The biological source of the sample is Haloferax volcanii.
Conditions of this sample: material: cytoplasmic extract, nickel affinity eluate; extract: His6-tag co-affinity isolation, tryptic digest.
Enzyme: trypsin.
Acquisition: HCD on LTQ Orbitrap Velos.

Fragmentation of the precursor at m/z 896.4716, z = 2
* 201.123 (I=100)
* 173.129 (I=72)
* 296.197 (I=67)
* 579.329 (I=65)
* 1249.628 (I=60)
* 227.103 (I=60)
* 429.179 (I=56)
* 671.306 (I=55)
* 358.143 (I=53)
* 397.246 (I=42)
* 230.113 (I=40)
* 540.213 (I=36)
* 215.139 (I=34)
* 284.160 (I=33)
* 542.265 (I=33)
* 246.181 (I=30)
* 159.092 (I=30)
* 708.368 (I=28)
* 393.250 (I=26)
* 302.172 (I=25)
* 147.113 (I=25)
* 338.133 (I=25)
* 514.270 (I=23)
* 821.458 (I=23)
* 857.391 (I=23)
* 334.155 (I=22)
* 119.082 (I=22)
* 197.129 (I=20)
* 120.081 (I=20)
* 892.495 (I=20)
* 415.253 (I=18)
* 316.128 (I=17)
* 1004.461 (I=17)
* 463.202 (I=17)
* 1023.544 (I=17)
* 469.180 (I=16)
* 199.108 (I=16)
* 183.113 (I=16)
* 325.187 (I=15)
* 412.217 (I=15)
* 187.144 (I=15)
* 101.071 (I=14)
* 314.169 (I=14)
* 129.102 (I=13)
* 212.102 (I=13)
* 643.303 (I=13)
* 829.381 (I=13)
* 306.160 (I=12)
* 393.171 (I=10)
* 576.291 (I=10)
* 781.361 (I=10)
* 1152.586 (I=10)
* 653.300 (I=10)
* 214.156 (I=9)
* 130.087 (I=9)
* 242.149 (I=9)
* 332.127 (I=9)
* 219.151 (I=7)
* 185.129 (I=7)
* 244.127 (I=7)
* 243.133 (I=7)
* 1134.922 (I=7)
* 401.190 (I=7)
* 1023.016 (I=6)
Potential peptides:
  LSLTQPEMALEWFVK, secure
Modifications: none; Theoretical neutral mass: 1790.9277 Da; Mass error: +0.5 ppm; Cleavages seen: 11 of 14; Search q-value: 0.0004; Stretches of unproven order: L1-S2, L3-T4, E7-M8
Annotated peaks: 147.113: y1 | 246.181: y2 | 393.250: y3 | 579.329: y4 | 708.368: y5 | 821.458: y6 | 892.495: y7 | 1152.586: y9 | 1249.628: y10 | 201.123: b2 | 415.253: b4 | 129.102: y1-H2O | 130.087: y1-NH3 | 183.113: b2-H2O | 296.197: b3-H2O | 397.246: b4-H2O | 173.129: a2 | 185.129: int AL | 187.144: int LT-CO | 197.129: int LT-H2O | 199.108: int PE-CO | 212.102: int TQ-H2O | 215.139: int LT | 227.103: int PE | 230.113: int TQ | 243.133: int LE | 284.160: int SLT-H2O | 302.172: int SLT | 306.160: int WF-CO | 314.169: int ALE | 316.128: int EW | 332.127: int EMA | 334.155: int WF | 358.143: int PEM | 429.179: int PEMA | 542.265: int PEMAL | 671.306: int PEMALE | 101.071: imm. Q | 120.081: imm. F | 159.092: imm. W